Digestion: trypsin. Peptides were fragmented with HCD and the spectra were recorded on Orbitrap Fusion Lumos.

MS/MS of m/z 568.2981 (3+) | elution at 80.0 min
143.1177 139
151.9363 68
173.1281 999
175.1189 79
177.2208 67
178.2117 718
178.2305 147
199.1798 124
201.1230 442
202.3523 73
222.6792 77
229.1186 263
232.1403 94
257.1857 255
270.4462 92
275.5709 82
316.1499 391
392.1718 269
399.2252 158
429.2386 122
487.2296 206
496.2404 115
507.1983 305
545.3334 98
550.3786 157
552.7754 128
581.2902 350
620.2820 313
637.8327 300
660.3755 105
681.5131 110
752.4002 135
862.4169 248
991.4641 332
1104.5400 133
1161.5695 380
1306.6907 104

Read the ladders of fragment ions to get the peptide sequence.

Precursor: m/z 568.2981; charge: 3+; neutral mass: 1701.872 Da.

From a start of water plus a proton (19.018), the y ions read from the C-terminal end:
y1 175.1189: +156.1011 = R
y2 232.1403: +57.0214 = G
y3 392.1718: +160.0315 = C(+57.02)
y4 507.1983: +115.0265 = D
y5 620.2820: +113.0837 = L/I
y 862.4169: +242.1349 = a gap that may be E + L/I, or K + N (this step gives no order)
y 991.4641: +129.0472 = E
y 1104.5400: +113.0759 = L/I
y 1161.5695: +57.0295 = G
Final y -> MH+: 541.31 = an unresolved gap

b ladder as read from the N-terminus, with a proton (1.007) as the base:
b2 201.1230: +200.1157 = a gap that may be L/I + S, or T + V (this step gives no order)
b3 316.1499: +115.0269 = D
b4 429.2386: +113.0887 = L/I

Across the two ladders, b 429.2386 to the complement of y 1161.5695: 113.08 = L/I

Sequence with mass gaps: (200.1157 Da)DLLGLE(242.1349 Da)LDC[+57.0215]GR. Mass does not tell L from I, so L stands for either.

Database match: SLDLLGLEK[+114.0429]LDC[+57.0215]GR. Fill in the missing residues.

SL weighs 200.116, for the gap of 200.1157.
K[+114.0429] weighs 242.138, for the gap of 242.1349.
Total: 1701.872 Da calculated, 1701.872 Da from the precursor.

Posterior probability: 0.99
Annotated peaks: 173.1281: a2; 175.1189: y1; 201.1230: b2; 229.1186: int. LD; 232.1403: y2; 316.1499: b3; 392.1718: y3; 399.2252: int. DLLG; 429.2386: b4; 487.2296: y7-H2O^2+; 496.2404: y7^2+; 507.1983: y4; 552.7754: y8^2+; 581.2902: y9^2+; 620.2820: y5; 637.8327: y10^2+; 862.4169: y6; 991.4641: y7; 1104.5400: y8; 1161.5695: y9